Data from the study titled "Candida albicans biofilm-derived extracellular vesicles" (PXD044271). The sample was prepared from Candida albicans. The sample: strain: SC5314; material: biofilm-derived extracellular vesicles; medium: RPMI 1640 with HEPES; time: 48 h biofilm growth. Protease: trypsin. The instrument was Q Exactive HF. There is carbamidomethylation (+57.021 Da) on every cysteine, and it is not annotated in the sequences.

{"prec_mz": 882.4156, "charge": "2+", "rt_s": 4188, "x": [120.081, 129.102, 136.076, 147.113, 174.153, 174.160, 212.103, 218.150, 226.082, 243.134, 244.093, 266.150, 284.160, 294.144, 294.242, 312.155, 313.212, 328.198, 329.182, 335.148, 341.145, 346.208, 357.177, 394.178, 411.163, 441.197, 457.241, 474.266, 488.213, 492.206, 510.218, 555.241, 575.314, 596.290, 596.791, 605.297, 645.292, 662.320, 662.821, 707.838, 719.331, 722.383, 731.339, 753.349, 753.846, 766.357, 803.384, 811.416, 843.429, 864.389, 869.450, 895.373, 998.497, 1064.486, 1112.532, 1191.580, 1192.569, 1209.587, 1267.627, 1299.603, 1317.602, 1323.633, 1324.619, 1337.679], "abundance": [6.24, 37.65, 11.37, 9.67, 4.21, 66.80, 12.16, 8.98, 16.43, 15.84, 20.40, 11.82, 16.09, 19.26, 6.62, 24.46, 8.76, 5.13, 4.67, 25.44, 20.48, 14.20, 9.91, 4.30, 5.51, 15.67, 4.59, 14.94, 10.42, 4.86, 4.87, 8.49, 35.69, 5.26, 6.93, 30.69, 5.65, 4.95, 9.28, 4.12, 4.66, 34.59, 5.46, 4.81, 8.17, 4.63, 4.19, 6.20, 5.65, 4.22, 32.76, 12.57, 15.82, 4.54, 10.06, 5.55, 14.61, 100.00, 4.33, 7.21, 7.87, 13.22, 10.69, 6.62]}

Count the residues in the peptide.
Peptide length = 15 residues.

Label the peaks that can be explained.
y1 +K at 147.113 | y2 +A at 218.150 | y3 +Q at 346.208 | y4 +Q at 474.266 | y5 +T at 575.314 | y6 +F at 722.383 | y7 +F at 869.450 | y8 +E at 998.497 | y9 +N at 1112.532 | y10 +P at 1209.587 | y10++ at 605.297 | y11 +N at 1323.633 | y11++ at 662.320 | b3 +[-17.0265]-QSI at 312.155 | b4 +E at 441.197 | b5 +N at 555.241 | b8 +PNE at 895.373 | y1-H2O at 129.102 | y3-H2O at 328.198 | y3-NH3 at 329.182 | y4-NH3 at 457.241 | y10-H2O at 1191.580 | y10-NH3 at 1192.569 | y10-H2O++ at 596.290 | b3-H2O at 294.144 | a3 at 284.160 | internal-NP at 212.103 | internal-EN-H2O at 226.082 | internal-IE at 243.134 | internal-EN at 244.093 | internal-ENP at 341.145 | internal-IEN at 357.177 | internal-PNEF at 488.213 | imm F at 120.081 | y10-H2O++ iso1 at 596.791

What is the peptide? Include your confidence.
[-17.0265]-QSIENPNEFFTQQAK [99%]

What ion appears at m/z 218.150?
The peak at m/z 218.150 belongs to y2, i.e. the last 2 residues (AK), charge 1+.

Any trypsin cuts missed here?
None were missed.

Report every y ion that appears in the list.
y1, y2, y3, y4, y5, y6, y7, y8, y9, y10 and y11.